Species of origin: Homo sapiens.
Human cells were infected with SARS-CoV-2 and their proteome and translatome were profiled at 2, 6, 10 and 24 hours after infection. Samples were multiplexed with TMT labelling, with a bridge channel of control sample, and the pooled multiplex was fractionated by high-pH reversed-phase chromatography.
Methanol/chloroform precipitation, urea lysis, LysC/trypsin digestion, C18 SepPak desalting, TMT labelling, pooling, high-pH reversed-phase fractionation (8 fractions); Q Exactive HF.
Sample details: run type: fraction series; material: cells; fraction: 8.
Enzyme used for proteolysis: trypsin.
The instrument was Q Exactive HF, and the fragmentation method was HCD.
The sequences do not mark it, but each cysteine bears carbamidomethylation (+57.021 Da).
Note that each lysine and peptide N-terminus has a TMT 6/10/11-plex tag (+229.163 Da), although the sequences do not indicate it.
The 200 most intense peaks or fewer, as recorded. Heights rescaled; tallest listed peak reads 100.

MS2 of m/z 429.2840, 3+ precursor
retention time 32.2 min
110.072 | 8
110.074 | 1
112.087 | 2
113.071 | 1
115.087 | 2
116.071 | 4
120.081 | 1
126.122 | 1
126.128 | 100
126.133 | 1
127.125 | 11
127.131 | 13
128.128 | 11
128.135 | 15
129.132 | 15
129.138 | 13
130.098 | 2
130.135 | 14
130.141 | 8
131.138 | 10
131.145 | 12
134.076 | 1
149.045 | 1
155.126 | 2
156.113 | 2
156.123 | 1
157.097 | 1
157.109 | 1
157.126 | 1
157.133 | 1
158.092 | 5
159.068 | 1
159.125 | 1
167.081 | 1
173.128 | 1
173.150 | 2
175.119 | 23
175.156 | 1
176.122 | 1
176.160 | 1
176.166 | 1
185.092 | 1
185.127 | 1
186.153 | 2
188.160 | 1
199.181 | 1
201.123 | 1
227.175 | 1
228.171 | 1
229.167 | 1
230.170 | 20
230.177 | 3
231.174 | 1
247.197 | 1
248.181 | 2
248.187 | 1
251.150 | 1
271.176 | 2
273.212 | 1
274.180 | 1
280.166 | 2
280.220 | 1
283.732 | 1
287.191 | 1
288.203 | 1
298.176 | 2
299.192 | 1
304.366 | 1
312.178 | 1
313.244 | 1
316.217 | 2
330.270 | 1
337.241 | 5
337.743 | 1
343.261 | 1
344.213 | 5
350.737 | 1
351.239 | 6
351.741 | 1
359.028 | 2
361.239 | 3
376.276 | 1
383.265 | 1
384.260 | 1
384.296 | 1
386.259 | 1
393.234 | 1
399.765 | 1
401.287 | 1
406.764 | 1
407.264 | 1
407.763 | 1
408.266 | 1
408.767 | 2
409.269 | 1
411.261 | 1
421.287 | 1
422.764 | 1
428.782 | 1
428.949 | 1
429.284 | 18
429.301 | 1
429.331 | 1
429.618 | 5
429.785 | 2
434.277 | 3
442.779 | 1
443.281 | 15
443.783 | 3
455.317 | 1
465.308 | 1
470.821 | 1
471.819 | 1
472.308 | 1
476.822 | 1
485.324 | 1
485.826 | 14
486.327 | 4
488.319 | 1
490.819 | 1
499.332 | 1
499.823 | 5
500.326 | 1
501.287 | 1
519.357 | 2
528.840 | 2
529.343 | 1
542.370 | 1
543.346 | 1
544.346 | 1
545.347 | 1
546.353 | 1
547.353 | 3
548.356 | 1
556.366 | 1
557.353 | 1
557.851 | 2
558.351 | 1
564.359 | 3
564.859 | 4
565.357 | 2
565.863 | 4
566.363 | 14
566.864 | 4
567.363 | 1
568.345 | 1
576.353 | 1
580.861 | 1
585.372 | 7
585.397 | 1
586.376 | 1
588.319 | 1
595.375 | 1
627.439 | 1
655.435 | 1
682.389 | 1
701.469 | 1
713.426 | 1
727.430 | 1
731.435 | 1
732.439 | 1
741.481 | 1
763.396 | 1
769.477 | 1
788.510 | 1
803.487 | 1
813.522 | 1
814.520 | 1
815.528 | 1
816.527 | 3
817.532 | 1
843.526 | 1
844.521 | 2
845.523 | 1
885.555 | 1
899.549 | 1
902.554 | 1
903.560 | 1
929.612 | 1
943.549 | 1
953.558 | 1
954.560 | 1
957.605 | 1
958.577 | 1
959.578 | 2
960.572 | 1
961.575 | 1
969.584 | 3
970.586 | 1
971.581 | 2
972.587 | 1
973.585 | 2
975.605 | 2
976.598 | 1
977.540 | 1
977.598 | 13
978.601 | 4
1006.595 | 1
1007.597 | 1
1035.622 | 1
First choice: NKPSLIR (confidence 99%)
Modifications: only the fixed ones
Elemental formula: C52[13C]8H106N14[15N]2O14
Intensity explained: 64%
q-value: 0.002
Organism: Homo sapiens
Measured neutral mass: 1284.830 Da
Residues the ladder does not order: none
What each peak is: 112.087 (imm(R-NH3)), 126.122 (reporter), 126.128 (reporter), 126.133 (reporter), 127.125 (reporter), 127.131 (reporter), 128.128 (reporter), 128.135 (reporter), 129.132 (reporter), 129.138 (reporter), 130.135 (reporter), 130.141 (reporter), 131.138 (reporter), 131.145 (reporter), 157.109 (y1-H2O), 158.092 (y1-NH3), 175.119 (y1), 176.122 (y1 isotope), 230.170 (tag ion), 231.174 (tag ion isotope), 271.176 (y2-NH3), 280.166 (internal PSL-H2O), 288.203 (y2), 298.176 (internal PSL), 316.217 (a1), 344.213 (b1), 351.239 (b2 2+), 351.741 (b2 2+ isotope), 384.260 (y3-NH3), 399.765 (b3 2+), 401.287 (y3), 411.261 (internal PSLI), 429.284 (p 3+), 429.618 (p 3+ isotope), 434.277 (b4-H2O 2+), 443.281 (b4 2+), 443.783 (b4 2+ isotope), 471.819 (y6 2+), 488.319 (y4), 490.819 (b5-H2O 2+), 499.823 (b5 2+), 500.326 (b5 2+ isotope), 556.366 (b6 2+), 568.345 (y5-NH3), 585.372 (y5), 586.376 (y5 isotope), 655.435 (internal KPSL), 701.469 (b2), 885.555 (b4)